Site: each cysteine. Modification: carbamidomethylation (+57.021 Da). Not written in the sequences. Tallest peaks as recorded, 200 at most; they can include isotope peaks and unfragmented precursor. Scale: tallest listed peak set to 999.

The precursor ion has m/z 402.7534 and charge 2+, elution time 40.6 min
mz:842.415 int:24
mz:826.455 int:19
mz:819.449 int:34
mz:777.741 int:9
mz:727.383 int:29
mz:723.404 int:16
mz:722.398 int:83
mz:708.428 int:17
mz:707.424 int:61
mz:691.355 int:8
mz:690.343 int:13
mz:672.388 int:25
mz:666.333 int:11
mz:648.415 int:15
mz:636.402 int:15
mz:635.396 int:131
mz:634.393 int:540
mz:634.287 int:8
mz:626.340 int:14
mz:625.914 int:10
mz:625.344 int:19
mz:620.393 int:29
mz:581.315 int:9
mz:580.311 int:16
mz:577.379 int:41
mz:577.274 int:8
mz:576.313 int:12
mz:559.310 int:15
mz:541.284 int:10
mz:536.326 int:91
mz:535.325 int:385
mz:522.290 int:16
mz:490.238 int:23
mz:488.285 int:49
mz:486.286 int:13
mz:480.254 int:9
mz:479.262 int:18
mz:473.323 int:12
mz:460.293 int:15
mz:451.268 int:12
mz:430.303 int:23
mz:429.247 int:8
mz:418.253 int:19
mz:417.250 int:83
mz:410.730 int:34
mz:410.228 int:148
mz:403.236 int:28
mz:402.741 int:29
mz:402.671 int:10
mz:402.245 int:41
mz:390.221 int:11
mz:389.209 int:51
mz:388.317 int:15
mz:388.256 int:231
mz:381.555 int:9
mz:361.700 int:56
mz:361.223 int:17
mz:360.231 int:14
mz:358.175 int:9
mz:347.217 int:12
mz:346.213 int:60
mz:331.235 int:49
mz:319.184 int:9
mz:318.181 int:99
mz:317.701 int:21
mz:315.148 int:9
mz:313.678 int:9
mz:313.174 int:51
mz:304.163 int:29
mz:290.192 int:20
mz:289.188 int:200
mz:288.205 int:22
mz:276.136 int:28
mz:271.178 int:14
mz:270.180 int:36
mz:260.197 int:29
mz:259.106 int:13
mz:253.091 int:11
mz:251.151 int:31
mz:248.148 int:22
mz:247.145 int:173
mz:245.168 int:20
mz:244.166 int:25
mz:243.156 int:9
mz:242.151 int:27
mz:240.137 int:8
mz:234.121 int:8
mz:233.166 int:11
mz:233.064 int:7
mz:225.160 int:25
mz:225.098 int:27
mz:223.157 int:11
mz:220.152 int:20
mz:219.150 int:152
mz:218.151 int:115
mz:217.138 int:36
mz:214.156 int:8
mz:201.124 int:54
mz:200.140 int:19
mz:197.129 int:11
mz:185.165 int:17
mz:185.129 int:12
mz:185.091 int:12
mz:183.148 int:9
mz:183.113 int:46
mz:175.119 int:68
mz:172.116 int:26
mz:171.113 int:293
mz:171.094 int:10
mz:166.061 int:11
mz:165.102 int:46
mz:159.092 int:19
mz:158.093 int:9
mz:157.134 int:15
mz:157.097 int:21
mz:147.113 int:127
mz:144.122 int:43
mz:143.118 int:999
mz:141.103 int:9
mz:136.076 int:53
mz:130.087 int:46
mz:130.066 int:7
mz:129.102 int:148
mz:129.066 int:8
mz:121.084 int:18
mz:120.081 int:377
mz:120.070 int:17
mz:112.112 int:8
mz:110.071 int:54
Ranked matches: {"GIVFVAAK": "99%"}
Modifications: none | Calculated mass: 803.4905 Da | Error: +2.1 ppm | Backbone bonds with an ion: 6 of 7 | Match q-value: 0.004 | Order not fixed by the main ion series: G1-I2
Peak annotations: immonium F 120.08, immonium F 13C 121.08, y1-H2O 129.10, y1-NH3 130.09, a2 143.12, a2 13C 144.12, y1 147.11, b2 171.11, b2 13C 172.12, y2-H2O 200.14, y2-NH3 201.12, y2 218.15, internal-VF-CO 219.15, internal-VF-CO 13C 220.15, internal-VAA 242.15, internal-VAA 13C 243.16, internal-VF 247.15, internal-VF 13C 248.15, b3 270.18, y3-H2O 271.18, y3 289.19, y3 13C 290.19, y6^2 317.70, internal-FVA 318.18, internal-FVA 13C 319.18, internal-VFV 346.21, internal-VFV 13C 347.22, internal-IVF 360.23, y4 388.26, b4 417.25, b4 13C 418.25, y5 535.33, y5 13C 536.33, y6 634.39, y6 13C 635.40, y6 13C2 636.40

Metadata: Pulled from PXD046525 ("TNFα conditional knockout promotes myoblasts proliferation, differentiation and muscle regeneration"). The biological source of the sample is Mus musculus. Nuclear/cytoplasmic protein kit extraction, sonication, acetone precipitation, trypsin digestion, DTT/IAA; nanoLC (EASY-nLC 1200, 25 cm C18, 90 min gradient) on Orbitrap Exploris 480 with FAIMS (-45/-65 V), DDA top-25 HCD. Sample conditions: material: primary myoblasts; genotype: floxed control (Tnf flox); time: 2 days differentiation; extract: cytoplasmic protein fraction. enzyme=trypsin. Instrument: Orbitrap Exploris 480 (fragmentation by HCD).